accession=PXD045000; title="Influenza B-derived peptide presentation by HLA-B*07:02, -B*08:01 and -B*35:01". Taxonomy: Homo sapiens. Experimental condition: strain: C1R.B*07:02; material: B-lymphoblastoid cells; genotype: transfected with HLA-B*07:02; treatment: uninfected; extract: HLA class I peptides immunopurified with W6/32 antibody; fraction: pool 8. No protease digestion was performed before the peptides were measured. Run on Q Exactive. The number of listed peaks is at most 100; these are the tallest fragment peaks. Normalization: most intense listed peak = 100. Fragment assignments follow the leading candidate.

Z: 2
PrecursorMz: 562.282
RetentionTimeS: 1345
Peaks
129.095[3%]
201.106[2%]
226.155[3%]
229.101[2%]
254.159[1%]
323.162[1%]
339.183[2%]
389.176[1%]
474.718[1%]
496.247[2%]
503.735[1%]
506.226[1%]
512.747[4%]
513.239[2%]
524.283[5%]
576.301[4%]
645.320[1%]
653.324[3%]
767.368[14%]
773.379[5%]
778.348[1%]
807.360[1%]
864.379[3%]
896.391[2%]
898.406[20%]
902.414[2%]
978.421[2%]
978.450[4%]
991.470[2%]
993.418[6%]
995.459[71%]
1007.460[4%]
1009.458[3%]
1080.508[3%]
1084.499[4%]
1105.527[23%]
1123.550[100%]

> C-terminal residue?
Valine, symbol V.

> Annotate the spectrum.
524.28 y4 | 653.32 y5 +E | 767.37 y6 +N | 898.41 y7 +M | 995.46 y8 +P | 226.16 b2 +KP | 339.18 b3-H2O | 902.41 b7-NH3 | 1123.55 precursor

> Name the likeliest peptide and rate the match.
KPMNEYRSV [secure]